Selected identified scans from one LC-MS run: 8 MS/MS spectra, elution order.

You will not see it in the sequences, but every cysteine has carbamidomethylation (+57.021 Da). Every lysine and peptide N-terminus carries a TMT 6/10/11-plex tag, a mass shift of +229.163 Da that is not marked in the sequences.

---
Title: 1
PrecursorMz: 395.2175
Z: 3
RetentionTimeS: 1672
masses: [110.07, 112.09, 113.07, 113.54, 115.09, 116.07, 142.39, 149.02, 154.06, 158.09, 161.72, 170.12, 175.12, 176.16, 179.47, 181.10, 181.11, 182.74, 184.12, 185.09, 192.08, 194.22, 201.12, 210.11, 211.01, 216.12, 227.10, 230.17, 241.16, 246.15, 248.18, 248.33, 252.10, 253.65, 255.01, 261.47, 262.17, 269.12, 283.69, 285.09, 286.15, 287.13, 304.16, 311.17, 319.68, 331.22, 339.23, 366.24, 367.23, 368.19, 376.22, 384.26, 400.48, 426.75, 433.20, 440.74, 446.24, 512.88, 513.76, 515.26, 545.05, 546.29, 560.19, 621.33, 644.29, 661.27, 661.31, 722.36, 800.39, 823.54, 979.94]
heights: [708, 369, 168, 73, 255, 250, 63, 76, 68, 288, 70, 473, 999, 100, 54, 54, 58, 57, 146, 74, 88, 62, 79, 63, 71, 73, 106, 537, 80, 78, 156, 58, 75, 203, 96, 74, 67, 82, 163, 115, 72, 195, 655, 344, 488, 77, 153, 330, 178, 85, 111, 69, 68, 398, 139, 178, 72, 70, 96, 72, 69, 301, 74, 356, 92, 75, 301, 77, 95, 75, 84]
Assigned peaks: Imm-H = 110.07, Imm-R-NH3 = 112.09, y1-NH3 = 158.09, y1 = 175.12, b1 2+ = 184.12, whole tag = 230.17, b2-NH3 2+ = 253.65, b2 2+ = 262.17, y2-H2O = 286.15, y2-NH3 = 287.13, y2 = 304.16, b3-NH3 2+ = 311.17, b3 2+ = 319.68, a1 = 339.23, b1 = 367.23, b4 2+ = 376.22, y3 = 433.20, b5 2+ = 440.74, y4 = 546.29, b3-NH3 = 621.33, y5-NH3 = 644.29, y5 = 661.31, y6-NH3 = 800.39
Likeliest peptide: HRDLEER - high, 99%
Mass error: -0.1 ppm | Explained intensity: 57%

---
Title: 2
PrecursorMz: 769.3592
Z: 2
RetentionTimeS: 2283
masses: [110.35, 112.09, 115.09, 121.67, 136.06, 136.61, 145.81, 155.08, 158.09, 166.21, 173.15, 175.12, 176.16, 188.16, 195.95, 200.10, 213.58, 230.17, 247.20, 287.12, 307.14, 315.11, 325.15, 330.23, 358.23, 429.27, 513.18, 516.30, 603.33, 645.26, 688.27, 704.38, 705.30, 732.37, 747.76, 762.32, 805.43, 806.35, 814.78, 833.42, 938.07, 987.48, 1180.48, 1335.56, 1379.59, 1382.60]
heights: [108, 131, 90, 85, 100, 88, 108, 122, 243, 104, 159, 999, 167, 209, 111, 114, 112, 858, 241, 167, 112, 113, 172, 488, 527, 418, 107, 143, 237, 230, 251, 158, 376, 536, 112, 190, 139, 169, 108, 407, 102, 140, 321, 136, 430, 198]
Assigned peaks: Imm-R-NH3 = 112.09, internal PG = 155.08, y1-NH3 = 158.09, y1 = 175.12, whole tag = 230.17, internal PGC = 315.11, a1 = 330.23, b1 = 358.23, b2 = 429.27, b3 = 516.30, b4 = 603.33, y6-NH3 = 688.27, a5 = 704.38, y6 = 705.30, b5 = 732.37, a6 = 805.43, y7 = 806.35, b6 = 833.42, y11 = 1180.48
Likeliest peptide: QASSETPGCTDR - high, 99%
Mass error: -0.2 ppm | Explained intensity: 62%

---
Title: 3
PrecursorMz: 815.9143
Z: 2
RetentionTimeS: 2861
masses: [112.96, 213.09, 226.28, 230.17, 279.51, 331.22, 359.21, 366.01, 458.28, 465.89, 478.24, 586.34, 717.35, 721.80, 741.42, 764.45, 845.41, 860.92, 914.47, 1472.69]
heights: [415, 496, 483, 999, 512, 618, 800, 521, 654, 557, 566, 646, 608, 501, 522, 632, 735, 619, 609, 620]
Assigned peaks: whole tag = 230.17, a1 = 331.22, b1 = 359.21, b2 = 458.28, b3 = 586.34, y7 = 717.35, y8 = 845.41, b6 = 914.47
Likeliest peptide: EVQAEQPSSSSPR - fairly high, 90%
Mass error: -1.3 ppm | Explained intensity: 47%

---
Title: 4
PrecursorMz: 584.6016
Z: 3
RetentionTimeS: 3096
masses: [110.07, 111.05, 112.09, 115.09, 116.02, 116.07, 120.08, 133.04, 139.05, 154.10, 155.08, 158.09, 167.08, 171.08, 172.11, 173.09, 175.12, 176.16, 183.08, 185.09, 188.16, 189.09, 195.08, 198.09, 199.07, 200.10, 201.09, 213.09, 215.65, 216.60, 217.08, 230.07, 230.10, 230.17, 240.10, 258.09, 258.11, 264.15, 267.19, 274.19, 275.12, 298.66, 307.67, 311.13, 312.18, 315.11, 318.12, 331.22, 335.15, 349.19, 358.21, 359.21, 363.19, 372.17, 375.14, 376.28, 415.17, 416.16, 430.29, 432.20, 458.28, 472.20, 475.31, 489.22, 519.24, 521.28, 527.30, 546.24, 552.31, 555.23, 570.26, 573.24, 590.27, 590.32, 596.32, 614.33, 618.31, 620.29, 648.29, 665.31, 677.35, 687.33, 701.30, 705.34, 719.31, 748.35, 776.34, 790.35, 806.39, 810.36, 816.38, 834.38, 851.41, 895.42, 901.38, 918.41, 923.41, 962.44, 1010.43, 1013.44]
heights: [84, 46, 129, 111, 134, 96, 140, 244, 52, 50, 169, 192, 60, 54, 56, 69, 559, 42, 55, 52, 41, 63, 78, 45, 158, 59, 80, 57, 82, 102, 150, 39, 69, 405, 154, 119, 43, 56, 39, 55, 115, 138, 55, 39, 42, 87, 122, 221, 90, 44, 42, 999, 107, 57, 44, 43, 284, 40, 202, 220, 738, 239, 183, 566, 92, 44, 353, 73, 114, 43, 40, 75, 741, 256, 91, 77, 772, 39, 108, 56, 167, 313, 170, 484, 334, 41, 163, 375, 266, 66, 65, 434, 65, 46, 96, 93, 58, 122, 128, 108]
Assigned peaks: Imm-R-NH3 = 112.09, Imm-C(cam) = 133.04, internal GP = 155.08, y1-NH3 = 158.09, internal QA-CO = 172.11, internal AE-CO = 173.09, y1 = 175.12, internal AE-H2O = 183.08, internal SE-CO = 189.09, internal SE-H2O = 199.07, internal QA = 200.10, internal AE = 201.09, y3 2+ = 216.60, internal SE = 217.08, internal PC-CO = 230.10, whole tag = 230.17, internal EQ-H2O = 240.10, internal PC = 258.09, internal EQ = 258.11, internal GPC = 315.11, y2-NH3 = 318.12, a1 = 331.22, y2 = 335.15, b1 = 359.21, y3-NH3 = 415.17, internal TGPC = 416.16, a2 = 430.29, y3 = 432.20, b2 = 458.28, y4-NH3 = 472.20, y4 = 489.22, y5-NH3 = 573.24, y5 = 590.27, a3 = 590.32, b3 = 618.31, a4 = 677.35, b4-H2O = 687.33, y6-H2O = 701.30, b4 = 705.34, y6 = 719.31, y7 = 790.35, a5 = 806.39, b5-H2O = 816.38, b5 = 834.38, y8-NH3 = 901.38, y8 = 918.41, b6 = 962.44
Likeliest peptide: EVCSEQAETGPCR - high, 99%
Mass error: +0.7 ppm | Explained intensity: 74%

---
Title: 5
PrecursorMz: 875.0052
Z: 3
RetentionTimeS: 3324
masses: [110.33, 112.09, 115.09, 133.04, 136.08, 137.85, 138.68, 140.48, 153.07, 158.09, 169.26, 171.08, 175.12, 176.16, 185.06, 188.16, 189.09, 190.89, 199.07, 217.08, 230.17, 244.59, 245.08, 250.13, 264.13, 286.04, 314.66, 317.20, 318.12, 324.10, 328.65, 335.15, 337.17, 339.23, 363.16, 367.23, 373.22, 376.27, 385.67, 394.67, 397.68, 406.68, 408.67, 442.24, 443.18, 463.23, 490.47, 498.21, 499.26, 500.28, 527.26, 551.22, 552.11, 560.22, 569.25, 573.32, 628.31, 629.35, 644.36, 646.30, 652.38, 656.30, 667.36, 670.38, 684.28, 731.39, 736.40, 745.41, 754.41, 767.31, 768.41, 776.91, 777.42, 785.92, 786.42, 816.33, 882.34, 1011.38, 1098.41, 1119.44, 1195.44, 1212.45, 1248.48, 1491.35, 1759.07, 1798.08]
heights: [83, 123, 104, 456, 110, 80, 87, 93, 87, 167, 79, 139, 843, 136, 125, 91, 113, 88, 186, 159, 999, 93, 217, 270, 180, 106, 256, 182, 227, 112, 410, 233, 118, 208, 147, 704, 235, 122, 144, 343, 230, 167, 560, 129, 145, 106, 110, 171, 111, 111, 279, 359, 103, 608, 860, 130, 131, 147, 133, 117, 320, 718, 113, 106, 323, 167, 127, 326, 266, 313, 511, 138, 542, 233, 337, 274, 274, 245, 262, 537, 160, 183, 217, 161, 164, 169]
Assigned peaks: Imm-R-NH3 = 112.09, Imm-C(cam) = 133.04, Imm-Y = 136.08, y1-NH3 = 158.09, internal ST-H2O = 171.08, y1 = 175.12, internal ST = 189.09, internal TD-H2O = 199.07, internal TD = 217.08, whole tag = 230.17, internal DE = 245.08, b2 2+ = 264.13, y2-NH3 = 318.12, internal YC = 324.10, b3 2+ = 328.65, y2 = 335.15, a1 = 339.23, b1 = 367.23, b4 2+ = 408.67, b5-H2O 2+ = 443.18, y3 = 498.21, a2 = 499.26, b2 = 527.26, b7-H2O 2+ = 551.22, b7 2+ = 560.22, y4 = 569.25, a3 = 628.31, b3 = 656.30, y5 = 684.28, y6-CH4SO = 767.31, b4 = 816.33, y7-CH4SO = 882.34, y8-CH4SO = 1011.38, y9-CH4SO = 1098.41, b7 = 1119.44, y10-CH4SO = 1212.45, b8 = 1248.48
Likeliest peptide: HCECSTDEVNSEDM(+15.99)DAYCR - high, 99%
Mass error: +0.3 ppm | Explained intensity: 59%

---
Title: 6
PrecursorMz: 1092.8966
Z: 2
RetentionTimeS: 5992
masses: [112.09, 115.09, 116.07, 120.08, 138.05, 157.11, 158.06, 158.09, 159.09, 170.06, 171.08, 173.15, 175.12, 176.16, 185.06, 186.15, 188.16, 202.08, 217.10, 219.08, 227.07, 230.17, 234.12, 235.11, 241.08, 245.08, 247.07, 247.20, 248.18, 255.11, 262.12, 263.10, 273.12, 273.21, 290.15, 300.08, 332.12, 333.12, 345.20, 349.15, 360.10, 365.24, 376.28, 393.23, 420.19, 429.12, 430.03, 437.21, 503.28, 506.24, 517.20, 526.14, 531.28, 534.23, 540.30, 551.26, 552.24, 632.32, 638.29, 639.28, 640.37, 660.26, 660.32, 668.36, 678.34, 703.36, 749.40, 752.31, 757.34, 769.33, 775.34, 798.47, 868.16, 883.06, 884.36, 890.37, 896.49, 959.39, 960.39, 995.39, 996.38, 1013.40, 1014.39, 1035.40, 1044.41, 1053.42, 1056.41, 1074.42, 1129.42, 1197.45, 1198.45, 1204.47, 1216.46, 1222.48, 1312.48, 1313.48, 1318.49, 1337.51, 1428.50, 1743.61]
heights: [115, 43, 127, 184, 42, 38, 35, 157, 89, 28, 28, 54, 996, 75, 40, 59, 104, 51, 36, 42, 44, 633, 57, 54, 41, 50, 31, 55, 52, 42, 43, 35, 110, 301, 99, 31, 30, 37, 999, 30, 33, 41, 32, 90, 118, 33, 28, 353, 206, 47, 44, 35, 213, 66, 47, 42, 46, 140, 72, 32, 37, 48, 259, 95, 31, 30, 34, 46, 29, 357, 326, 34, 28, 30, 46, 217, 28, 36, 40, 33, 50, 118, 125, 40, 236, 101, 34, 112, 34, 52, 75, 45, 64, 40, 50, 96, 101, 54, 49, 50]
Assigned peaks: Imm-R-NH3 = 112.09, Imm-F = 120.08, y1-H2O = 157.11, y1-NH3 = 158.09, Imm-W = 159.09, y1 = 175.12, internal SN = 202.08, internal MS = 219.08, internal ED-H2O = 227.07, whole tag = 230.17, internal NF-CO = 234.12, internal FD-CO = 235.11, internal ED = 245.08, internal DM = 247.07, internal NF = 262.12, internal FD = 263.10, y2-NH3 = 273.12, y2 = 290.15, internal MSN = 333.12, b1 = 345.20, internal SNF = 349.15, internal EDD = 360.10, y3-NH3 = 420.19, y3 = 437.21, a2 = 503.28, b2 = 531.28, y4-NH3 = 534.23, y4 = 551.26, a3 = 632.32, y5 = 638.29, b3 = 660.32, y6-NH3 = 752.31, b4-H2O = 757.34, y6 = 769.33, b4 = 775.34, y7 = 884.36, b5 = 890.37, b6-H3PO4 = 959.39, b6-H3PO4 iso1 = 960.39, y8-H2O = 995.39, y8 = 1013.40, y8 iso1 = 1014.39, b7-H3PO4 = 1074.42, y10-H3PO4 = 1197.45, y10-H3PO4 iso1 = 1198.45, y11-H3PO4 = 1312.48, b9-H3PO4 = 1318.49
Likeliest peptide: DWEDDS(+79.97)DEDMSNFDR - high, 99%
Mass error: -2.0 ppm | Explained intensity: 71%

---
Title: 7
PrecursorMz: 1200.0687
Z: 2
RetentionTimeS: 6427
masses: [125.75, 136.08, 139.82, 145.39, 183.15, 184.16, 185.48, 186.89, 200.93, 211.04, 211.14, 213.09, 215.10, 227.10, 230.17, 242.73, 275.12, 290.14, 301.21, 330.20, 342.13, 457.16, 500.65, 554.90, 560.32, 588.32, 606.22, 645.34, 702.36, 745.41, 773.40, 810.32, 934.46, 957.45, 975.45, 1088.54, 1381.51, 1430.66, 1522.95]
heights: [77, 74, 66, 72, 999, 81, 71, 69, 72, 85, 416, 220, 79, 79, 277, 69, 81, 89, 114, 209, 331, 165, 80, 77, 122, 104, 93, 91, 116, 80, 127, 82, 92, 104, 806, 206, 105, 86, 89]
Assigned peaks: whole tag = 230.17, b1 = 301.21, y3 = 330.20, internal PED = 342.13, internal EDPD = 457.16, a4 = 560.32, b4 = 588.32, b5 = 645.34, b6 = 702.36, a7 = 745.41, b7 = 773.40, b9-H2O = 957.45, b9 = 975.45, b10 = 1088.54
Likeliest peptide: ATGEGGASDLPEDPDEDAIPIT - fairly high, 90%
Mass error: +0.1 ppm | Explained intensity: 46%

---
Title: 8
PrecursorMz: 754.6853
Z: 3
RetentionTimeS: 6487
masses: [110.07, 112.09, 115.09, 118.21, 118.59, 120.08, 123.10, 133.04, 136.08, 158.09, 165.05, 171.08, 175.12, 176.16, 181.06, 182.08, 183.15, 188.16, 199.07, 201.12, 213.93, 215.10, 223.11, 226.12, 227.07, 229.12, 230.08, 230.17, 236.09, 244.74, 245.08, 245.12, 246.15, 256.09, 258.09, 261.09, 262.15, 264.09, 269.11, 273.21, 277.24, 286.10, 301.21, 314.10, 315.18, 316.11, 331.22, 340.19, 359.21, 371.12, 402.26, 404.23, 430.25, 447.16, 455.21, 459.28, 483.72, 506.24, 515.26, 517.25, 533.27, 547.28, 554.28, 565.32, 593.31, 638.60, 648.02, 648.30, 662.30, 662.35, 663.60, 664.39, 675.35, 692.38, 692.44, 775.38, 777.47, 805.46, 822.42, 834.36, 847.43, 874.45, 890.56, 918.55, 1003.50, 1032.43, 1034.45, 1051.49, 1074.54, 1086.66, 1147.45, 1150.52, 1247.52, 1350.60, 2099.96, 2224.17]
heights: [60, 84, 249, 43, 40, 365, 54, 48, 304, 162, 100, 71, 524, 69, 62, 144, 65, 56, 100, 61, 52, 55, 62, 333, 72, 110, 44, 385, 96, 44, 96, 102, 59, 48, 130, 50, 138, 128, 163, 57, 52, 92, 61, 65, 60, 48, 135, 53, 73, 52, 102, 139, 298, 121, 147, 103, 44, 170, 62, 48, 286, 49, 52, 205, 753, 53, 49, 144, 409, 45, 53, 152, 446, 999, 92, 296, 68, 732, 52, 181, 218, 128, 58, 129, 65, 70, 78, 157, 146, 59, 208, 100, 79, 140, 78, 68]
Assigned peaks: Imm-R-NH3 = 112.09, Imm-Y = 136.08, y1-NH3 = 158.09, y1 = 175.12, internal VD = 215.10, internal ED-H2O = 227.07, whole tag = 230.17, internal ED = 245.08, y2-NH3 = 245.12, y2 = 262.15, a1 = 273.21, b1 = 301.21, y3-H2O = 315.18, internal EGE = 316.11, a2 = 402.26, y4 = 404.23, b2 = 430.25, y5-H2O = 515.26, y5 = 533.27, a3 = 565.32, b3 = 593.31, y6 = 648.30, a4 = 664.39, b4 = 692.38, a5 = 777.47, b5 = 805.46, y8 = 834.36, b6 = 918.55, y10-H3PO4 = 1032.43, y11-H3PO4 = 1147.45
Likeliest peptide: AEYVLIVDS(+79.97)EGEDEAASR - high, 99%
Mass error: +1.6 ppm | Explained intensity: 49%

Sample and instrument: The origin of the sample is Homo sapiens. Sample conditions: strain: MIA PaCa-2; material: cells. The digest was prepared with trypsin. Data acquired on Q Exactive.